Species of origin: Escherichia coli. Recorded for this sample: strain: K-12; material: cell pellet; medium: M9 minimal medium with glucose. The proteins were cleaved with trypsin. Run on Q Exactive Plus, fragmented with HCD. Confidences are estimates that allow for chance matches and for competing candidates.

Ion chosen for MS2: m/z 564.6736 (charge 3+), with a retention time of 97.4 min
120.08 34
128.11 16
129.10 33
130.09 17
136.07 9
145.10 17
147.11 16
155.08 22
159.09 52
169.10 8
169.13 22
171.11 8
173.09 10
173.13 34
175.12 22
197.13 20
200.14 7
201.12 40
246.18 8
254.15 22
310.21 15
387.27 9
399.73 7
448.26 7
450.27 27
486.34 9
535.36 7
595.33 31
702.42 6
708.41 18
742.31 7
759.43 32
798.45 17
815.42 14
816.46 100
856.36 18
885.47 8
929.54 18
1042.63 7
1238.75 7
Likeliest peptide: VTPGVPVLIGGTDVVLR, probability 99%
Elemental formula: C77H134N20O22 | Theoretical neutral mass: 1690.9982 Da | Intensity explained: 44% | Bond coverage: 10 of 16 | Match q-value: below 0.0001 | From protein: Translocation and assembly module subunit TamA (tamA, P0ADE5) | Order not shown by the fragments: V1-T2, P3-V5, P6-V7, T12-D13, V15-L16
What each peak is: 173.13 a2, 175.12 y1, 201.12 b2, 254.15 internal PGV, 310.21 internal PVL, 387.27 y3, 399.73 y8-H2O++, 486.34 y4, 702.42 y6, 759.43 y7, 798.45 y8-H2O, 816.46 y8, 929.54 y9, 1042.63 y10, 1238.75 y12